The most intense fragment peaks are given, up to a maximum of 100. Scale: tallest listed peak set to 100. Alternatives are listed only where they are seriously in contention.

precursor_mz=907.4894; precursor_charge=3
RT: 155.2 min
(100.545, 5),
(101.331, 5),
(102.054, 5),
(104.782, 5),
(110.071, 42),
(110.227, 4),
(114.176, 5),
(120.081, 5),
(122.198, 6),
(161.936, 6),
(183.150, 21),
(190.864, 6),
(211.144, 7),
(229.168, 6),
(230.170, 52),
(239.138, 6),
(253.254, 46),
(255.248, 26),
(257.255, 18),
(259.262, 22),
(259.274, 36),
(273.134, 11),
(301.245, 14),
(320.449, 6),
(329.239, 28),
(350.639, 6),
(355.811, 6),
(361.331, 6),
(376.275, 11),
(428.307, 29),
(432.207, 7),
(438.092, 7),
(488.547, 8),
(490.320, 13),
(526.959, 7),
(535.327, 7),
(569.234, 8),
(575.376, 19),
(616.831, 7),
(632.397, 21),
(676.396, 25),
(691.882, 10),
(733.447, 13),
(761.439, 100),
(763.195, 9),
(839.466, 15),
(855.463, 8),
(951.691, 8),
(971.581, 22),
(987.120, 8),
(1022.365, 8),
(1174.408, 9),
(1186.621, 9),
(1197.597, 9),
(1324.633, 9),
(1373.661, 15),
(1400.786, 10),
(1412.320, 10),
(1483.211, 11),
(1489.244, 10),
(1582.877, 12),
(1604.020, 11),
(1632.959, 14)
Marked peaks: 102.054 (immonium E) | 110.071 (immonium H) | 120.081 (immonium F) | 230.170 (whole tag) | 301.245 (a1) | 329.239 (b1) | 376.275 (y1) | 428.307 (b2) | 490.320 (y2) | 575.376 (b3) | 632.397 (b4) | 676.396 (y3) | 733.447 (a5) | 761.439 (b5) | 839.466 (y4) | 971.581 (b7)
Peptide matches:
1) [TMT6plex]-VVFGEPIAASLGTDGTHYWNK[TMT6plex] (confidence 99%)
Modified residues: a TMT 6/10/11-plex tag on the N-terminus and a TMT 6/10/11-plex tag on K21
Chemical formula: C120[13C]8H192N28[15N]2O35
Monoisotopic mass: 2719.4375 Da
Error: +3.2 ppm
Share of listed intensity explained: 46%
Bonds covered: 10 of 20
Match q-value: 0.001
Protein's organism: Mytilus galloprovincialis
Measured neutral mass: 2719.446 Da

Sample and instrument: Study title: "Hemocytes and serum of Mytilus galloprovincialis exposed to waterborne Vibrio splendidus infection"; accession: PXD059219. The sample was obtained from Mytilus galloprovincialis. Experimental condition: run type: fraction series; material: hemocytes; tmt mix: 5 control and 5 Vibrio splendidus infected pools; fraction: high pH fraction 7. The protease used was trypsin. Instrument for these spectra: LTQ Orbitrap Elite.